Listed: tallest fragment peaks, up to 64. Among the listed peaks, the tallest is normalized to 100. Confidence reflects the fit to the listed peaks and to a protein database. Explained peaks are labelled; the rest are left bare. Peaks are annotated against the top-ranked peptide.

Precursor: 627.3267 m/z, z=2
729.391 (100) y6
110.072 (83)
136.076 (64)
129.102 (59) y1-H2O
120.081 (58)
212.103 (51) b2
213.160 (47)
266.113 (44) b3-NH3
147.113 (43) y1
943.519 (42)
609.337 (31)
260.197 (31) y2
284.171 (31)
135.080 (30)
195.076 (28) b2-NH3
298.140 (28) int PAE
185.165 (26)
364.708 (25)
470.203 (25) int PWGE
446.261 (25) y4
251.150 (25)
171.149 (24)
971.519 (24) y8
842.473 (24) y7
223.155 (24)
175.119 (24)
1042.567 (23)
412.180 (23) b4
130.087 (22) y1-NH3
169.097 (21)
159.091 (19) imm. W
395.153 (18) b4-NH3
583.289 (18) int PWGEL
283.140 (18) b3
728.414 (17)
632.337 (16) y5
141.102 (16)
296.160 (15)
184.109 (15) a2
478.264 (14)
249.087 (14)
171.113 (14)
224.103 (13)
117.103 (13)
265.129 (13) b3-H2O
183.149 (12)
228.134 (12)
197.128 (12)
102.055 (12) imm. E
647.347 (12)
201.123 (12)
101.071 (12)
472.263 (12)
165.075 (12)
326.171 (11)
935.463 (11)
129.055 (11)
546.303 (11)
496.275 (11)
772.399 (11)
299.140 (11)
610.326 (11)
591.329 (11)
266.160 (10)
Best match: NPAELPWGELK [0.90]
Modifications: none; Elemental formula: C58H88N14O17; Share of listed intensity explained: 42%; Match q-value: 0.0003; Measured neutral mass: 1252.639 Da

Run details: Protease: trypsin. Acquisition instrument: Q Exactive.